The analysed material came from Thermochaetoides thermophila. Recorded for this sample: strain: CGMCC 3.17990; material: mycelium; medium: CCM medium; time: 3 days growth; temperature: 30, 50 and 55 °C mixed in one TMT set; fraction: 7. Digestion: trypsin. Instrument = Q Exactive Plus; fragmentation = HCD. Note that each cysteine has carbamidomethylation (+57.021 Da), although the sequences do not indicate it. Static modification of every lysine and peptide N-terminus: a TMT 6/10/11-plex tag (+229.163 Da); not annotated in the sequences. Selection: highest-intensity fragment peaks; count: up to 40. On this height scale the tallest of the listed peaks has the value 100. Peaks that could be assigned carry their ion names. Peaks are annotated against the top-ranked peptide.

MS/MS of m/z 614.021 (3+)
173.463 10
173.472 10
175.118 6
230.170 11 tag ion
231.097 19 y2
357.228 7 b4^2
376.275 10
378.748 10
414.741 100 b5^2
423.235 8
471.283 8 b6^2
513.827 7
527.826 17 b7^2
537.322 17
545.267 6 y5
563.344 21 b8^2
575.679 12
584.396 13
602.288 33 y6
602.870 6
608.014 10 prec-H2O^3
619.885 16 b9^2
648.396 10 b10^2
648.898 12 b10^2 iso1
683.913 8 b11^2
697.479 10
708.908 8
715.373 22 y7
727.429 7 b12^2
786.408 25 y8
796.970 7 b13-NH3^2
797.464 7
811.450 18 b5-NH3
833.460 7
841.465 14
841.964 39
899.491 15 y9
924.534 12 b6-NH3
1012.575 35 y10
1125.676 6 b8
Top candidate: VLRDDILALGASRPD (secure, 99%)
PTMs: only the fixed ones
Elemental formula: C77[13C]4H139N22[15N]O25
Calculated mass: 1839.0417 Da
Intensity explained: 69%
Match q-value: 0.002
Cleavage: one end was not made by the enzyme
Order not fixed by the main ion series: V1-D4, P14-D15